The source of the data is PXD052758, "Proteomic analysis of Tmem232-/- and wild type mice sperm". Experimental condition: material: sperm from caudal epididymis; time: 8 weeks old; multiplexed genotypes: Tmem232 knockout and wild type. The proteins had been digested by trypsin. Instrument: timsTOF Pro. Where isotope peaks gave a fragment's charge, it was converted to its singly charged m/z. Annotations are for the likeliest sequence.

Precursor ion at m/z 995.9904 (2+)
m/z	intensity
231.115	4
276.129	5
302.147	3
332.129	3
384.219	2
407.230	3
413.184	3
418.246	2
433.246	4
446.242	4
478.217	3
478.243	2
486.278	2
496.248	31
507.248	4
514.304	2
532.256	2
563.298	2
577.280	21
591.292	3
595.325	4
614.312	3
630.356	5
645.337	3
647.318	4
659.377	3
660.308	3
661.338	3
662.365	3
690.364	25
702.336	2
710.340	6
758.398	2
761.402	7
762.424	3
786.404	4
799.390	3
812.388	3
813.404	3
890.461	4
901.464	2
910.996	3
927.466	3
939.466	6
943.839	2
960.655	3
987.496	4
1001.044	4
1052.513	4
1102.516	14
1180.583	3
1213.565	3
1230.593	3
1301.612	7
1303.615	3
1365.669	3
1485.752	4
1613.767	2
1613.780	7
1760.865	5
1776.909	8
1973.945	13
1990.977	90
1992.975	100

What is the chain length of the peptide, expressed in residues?
The peptide is 17 residues long.

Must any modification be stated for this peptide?
No, nothing to report.

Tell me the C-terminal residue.
Lysine (K)

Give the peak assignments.
496.248 = y4; 595.325 = y5; 710.340 = y6; 939.466 = y8; 1102.516 = y9; 1230.593 = y10; 1301.612 = y11; 1485.752 = y13; 1613.780 = y14; 1760.865 = y15; 231.115 = b2; 577.280 = b5; 690.364 = b6; 761.402 = b7; 1052.513 = b9; 1180.583 = b10; 478.243 = y4-H2O; 1213.565 = y10-NH3; 662.365 = a6; 1990.977 = parent; 446.242 = int. VFQA

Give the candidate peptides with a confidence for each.
MVFQALAQYQTDVPDHK - 0.99